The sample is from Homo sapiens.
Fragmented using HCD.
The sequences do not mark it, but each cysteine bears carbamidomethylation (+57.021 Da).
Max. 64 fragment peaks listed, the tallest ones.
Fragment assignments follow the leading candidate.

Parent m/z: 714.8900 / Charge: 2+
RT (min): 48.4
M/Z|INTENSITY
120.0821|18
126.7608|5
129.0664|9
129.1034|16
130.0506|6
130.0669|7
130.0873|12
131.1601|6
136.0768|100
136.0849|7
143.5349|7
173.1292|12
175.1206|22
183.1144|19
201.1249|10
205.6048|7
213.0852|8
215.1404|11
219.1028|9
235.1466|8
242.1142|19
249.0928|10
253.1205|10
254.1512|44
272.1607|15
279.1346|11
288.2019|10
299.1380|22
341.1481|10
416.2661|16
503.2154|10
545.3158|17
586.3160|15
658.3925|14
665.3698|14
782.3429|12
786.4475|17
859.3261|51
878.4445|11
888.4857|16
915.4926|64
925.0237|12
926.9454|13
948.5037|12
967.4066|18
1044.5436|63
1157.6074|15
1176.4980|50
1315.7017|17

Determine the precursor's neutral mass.
It comes to 1427.765 Da, via (m/z − 1.00728) × 2.

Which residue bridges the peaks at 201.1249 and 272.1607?
The step is 71.0358; alanine (A) has residue mass 71.0371 and matches it.

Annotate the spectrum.
y1 175.12, y2 288.20, y3 416.27, y4 545.32, y5 658.39, y6 786.45, y7 915.49, y8 1044.54, y9 1157.61, y11 1315.70, b2 201.12, b3 272.16, b2-H2O 183.11, b3-H2O 254.15, a2 173.13

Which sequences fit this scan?
ISALEEQLQ[Deamidated]QIR - good or ISALEEQLQQ[Deamidated]IR - speculative
These differ only in where the modification sits.

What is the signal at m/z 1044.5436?
m/z 1044.5436: y8, the last 8 residues (EEQLQQIR), charge 1+.

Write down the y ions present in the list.
y1, y2, y3, y4, y5, y6, y7, y8, y9 and y11.

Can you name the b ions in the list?
b2 and b3.